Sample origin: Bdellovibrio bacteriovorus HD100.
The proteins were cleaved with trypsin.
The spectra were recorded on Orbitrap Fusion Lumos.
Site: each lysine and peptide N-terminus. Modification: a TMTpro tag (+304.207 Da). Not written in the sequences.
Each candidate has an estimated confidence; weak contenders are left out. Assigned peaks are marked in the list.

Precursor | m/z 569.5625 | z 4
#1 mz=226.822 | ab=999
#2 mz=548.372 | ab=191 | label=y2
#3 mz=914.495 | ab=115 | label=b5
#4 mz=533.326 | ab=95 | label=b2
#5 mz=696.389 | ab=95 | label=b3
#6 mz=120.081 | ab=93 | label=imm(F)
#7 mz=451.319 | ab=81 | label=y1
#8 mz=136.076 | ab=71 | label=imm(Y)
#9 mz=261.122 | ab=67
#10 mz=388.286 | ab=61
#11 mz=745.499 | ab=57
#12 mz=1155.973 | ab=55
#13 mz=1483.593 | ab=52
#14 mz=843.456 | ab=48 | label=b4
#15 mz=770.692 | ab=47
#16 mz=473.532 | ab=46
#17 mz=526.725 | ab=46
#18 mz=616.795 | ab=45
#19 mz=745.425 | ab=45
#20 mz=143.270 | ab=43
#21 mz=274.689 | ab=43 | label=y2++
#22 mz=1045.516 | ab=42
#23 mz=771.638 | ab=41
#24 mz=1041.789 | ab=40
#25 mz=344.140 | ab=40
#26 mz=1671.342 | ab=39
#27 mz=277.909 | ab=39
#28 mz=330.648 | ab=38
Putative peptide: DIYFAPYLNYYPK
Reliability: confident
Also possible: n/a
PTMs: only the fixed ones | Source protein: DUF3570 domain-containing protein (Bd0652, Q6MQ34) | Observed mass: 2274.221 Da | Stretches of unproven order: D1-I2, P6-Y11